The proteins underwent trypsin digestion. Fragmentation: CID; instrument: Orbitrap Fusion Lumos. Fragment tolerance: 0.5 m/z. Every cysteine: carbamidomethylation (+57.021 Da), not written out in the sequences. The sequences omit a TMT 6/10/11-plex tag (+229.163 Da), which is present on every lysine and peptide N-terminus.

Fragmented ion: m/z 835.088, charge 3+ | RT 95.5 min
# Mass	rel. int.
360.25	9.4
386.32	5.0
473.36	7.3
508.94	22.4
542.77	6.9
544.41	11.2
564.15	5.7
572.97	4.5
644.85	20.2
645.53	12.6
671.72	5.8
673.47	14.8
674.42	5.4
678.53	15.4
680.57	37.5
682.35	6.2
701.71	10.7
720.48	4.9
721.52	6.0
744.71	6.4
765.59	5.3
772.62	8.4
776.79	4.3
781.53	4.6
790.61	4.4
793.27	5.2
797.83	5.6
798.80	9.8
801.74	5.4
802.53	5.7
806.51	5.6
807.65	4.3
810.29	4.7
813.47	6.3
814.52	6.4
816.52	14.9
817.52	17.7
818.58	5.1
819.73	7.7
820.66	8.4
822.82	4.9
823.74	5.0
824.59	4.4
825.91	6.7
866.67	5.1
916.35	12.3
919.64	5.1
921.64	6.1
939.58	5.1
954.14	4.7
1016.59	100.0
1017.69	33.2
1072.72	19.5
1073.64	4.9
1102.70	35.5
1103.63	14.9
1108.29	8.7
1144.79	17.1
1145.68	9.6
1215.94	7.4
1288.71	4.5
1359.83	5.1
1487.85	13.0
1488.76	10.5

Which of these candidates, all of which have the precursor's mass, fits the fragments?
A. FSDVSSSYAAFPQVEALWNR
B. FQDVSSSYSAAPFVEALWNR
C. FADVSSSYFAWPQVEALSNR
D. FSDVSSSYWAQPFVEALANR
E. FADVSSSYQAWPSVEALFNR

The peptide is FSDVSSSYWAQPFVEALANR (D).

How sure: 99%
What each peak is:
680.57	b10^2
1102.70	b8
508.94	y9^2
644.85	b9^2
1072.72	b17^2
817.52	y14-H2O^2
1144.79	y10
678.53	b4
1103.63	b8 13C
673.47	y6
1487.85	b11
916.35	b14^2
544.41	y5
701.71	y12^2
1488.76	b11 13C
1145.68	y10 13C
360.25	y3
1108.29	b18^2
772.62	y7
473.36	y4
744.71	b11^2
921.64	b7-H2O
674.42	y6 13C
765.59	b5
919.64	y8
939.58	b7
866.67	b13^2
1359.83	b10
954.14	y17-H2O^2
1288.71	b9
572.97	y10^2